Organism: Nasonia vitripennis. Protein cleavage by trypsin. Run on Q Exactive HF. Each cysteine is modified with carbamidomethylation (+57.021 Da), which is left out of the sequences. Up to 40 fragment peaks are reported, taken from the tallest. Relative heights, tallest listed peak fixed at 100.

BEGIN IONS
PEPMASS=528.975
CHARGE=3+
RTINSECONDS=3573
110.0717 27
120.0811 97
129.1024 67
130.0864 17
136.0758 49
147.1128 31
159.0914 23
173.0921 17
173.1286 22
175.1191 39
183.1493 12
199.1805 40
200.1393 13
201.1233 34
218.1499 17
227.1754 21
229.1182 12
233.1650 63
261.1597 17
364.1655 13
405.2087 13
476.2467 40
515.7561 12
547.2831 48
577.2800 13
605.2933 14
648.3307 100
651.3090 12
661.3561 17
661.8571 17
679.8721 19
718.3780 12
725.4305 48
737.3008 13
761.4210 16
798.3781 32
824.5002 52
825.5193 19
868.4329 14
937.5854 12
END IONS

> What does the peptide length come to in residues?
Residues: 14.

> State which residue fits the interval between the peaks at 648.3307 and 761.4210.
With a residue mass of 113.0841, leucine or isoleucine (L/I) matches the gap of 113.0903.

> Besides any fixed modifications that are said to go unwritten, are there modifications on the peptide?
No reportable modification.

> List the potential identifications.
LLNRIDVLTAATER - secure

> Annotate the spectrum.
648.3307 (y6); 824.5002 (b7); 547.2831 (y5); 725.4305 (b6); 476.2467 (y4); 199.1805 (a2); 175.1191 (y1); 227.1754 (b2); 679.8721 (y12++); 761.4210 (y7); 405.2087 (y3); 937.5854 (b8)

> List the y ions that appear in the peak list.
y1, y3, y4, y5, y6, y7 and y12.

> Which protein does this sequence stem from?
Uncharacterized protein (A0A7M7IPD2), residues 2251 to 2264; the same sequence is also encoded elsewhere (other genes: 8).

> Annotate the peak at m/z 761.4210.
Assignment for m/z 761.4210: y7, i.e. the last 7 residues (LTAATER), charge 1+.

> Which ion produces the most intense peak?
The identity of the m/z 648.3307 peak is y6: the last 6 residues (TAATER), charge 1+.